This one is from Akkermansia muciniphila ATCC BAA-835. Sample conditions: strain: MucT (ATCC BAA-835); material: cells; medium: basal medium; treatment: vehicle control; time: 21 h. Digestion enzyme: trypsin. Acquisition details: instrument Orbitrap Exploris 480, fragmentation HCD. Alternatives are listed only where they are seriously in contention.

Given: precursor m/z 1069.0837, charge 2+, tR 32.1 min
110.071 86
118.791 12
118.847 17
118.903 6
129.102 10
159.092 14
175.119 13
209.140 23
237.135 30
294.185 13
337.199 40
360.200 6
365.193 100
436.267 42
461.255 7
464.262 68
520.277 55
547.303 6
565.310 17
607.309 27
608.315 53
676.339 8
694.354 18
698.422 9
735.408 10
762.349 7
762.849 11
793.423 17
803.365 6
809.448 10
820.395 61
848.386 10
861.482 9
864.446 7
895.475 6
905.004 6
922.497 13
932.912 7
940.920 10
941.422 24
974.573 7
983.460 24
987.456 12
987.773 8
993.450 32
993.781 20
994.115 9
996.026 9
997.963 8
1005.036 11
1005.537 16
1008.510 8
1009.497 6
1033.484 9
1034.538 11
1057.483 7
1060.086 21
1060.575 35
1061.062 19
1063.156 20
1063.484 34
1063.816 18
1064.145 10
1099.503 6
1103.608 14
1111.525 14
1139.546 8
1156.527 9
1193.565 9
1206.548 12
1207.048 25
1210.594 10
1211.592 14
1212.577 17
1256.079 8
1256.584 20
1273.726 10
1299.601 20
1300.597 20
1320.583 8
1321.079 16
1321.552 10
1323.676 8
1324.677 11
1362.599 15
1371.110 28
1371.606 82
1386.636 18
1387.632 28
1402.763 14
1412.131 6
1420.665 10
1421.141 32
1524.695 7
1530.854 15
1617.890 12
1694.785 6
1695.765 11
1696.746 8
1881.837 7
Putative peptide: SIERLVYLEGIEKSPEFK
Posterior probability: 99%
Elemental formula: C98H157N23O30
Error: +2.9 ppm
Intensity explained: 17%
Bond coverage: 10 of 17
Protein: Small ribosomal subunit protein uS2 (rpsB, B2UPX6)
Observed mass: 2136.153 Da
Order taken from the database: S1-V6, G10-I11, P15-E16
What each peak is:
- 294.185: y2
- 520.277: y4
- 607.309: y5
- 735.408: y6
- 864.446: y7
- 698.422: b6
- 861.482: b7
- 974.573: b8
- 1103.608: b9
- 1273.726: b11
- 1402.763: b12
- 1530.854: b13
- 1617.890: b14
- 809.448: b14++
- 922.497: b16++
- 996.026: b17++
- 129.102: y1-H2O
- 1060.086: p-H2O++
- 1060.575: p-NH3++
Apparently also in the isolation window: AGVHVTEVTNMAIWGNHSSTQYPDFTNAR, 3+, precursor 1068.51. Ions: y1 175.119, y3 360.200, b4 365.193, b5 464.262, b6 565.310, y5 608.315, b7 694.354, b8 793.423, y7 820.395, y8 983.460, b10 1008.510, y9 1111.525, b11 1139.546, b12 1210.594, y11 1299.601, b13 1323.676, y12 1386.636